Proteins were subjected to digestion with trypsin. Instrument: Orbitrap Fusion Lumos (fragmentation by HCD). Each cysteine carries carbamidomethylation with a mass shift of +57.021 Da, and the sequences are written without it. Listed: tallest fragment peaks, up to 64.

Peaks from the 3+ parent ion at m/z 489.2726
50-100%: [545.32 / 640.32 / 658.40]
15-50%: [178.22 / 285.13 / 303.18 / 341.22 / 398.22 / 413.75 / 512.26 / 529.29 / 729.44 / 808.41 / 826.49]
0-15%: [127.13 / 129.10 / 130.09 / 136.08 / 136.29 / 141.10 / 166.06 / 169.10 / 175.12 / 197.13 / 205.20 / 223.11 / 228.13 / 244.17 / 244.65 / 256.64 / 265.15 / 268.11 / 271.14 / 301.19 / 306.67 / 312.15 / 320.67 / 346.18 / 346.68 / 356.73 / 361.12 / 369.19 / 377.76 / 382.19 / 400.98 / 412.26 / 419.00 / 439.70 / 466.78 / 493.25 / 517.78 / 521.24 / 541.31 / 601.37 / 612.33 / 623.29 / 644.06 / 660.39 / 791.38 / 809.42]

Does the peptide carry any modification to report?
Yes. To be listed: a diglycine remnant of ubiquitin on K9.

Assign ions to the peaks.
  141.10 int PA-CO
  169.10 int PA
  175.12 y1
  228.13 int IN
  256.64 b4++
  285.13 b2
  303.18 y2
  312.15 b5-NH3++
  320.67 b5++
  369.19 b6++
  398.22 b3
  413.75 y6++
  493.25 int HINQ
  512.26 b4
  545.32 y3
  612.33 a5
  623.29 b5-NH3
  640.32 b5
  658.40 y4
  729.44 y5
  791.38 b7-NH3
  808.41 b7
  826.49 y6

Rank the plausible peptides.
FHINQPALK(+114.04)QR [99%]

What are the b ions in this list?
b2, b3, b4, b5, b6 and b7.

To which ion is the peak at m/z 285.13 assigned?
The signal at m/z 285.13 corresponds to b2, namely the first 2 residues (FH), charge 1+.

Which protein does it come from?
Outer mitochondrial transmembrane helix translocase (ATAD1, Q8NBU5), residues 255 to 265.

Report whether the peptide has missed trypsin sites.
There are none.